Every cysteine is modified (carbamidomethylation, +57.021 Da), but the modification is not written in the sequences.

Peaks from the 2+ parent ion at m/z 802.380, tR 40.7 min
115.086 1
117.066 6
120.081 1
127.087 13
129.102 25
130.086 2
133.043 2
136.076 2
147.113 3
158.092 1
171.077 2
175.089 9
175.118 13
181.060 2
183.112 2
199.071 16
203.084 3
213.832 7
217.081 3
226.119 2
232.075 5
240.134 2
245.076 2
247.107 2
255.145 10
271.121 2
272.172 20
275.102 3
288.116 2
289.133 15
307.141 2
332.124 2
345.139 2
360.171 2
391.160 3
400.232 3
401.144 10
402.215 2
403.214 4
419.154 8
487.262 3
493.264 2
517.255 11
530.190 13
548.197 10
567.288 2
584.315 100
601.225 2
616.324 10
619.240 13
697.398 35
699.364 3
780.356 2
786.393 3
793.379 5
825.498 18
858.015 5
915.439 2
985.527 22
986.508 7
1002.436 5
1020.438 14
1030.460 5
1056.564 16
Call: (pyro)-QYGSEACKLPSQPR
Reliability: very strong
Alternative assignments: -
Molecular formula: C68H106N20O23S
Theoretical neutral mass: 1602.7460 Da
Matched intensity: 74%
Cleavages seen: 12 of 13
From protein: Actin-interacting protein 1 (DPMN_067176, A0A9D4BL51)
Protein positions: 398-411
Precursor neutral mass: 1602.745 Da
Order not shown by the fragments: Q1-Y2
What each peak is: 133.043 (imm. C(cam)), 136.076 (imm. Y), 158.092 (y1-NH3+), 175.118 (y1+), 199.071 (int. SE-H2O), 217.081 (int. SE), 226.119 (int. QP), 232.075 (int. AC), 247.107 (a2+), 255.145 (y2-NH3+), 272.172 (y2+), 275.102 (b2+), 289.133 (int. CK), 332.124 (b3+), 345.139 (int. GSEA), 360.171 (int. ACK), 391.160 (a4+), 400.232 (y3+), 401.144 (b4-H2O+), 402.215 (int. CKL), 419.154 (b4+), 487.262 (y4+), 493.264 (y8++), 530.190 (b5-H2O+), 548.197 (b5+), 567.288 (y5-NH3+), 584.315 (y5+), 601.225 (b6-H2O+), 619.240 (b6+), 697.398 (y6+), 793.379 (precursor-H2O++), 825.498 (y7+), 985.527 (y8+), 1002.436 (b9-H2O+), 1020.438 (b9+), 1056.564 (y9+)

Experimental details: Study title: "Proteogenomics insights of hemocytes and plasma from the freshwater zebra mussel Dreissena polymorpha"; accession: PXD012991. Material from Dreissena polymorpha was analysed. The sample was digested using trypsin. The instrument used was Q Exactive.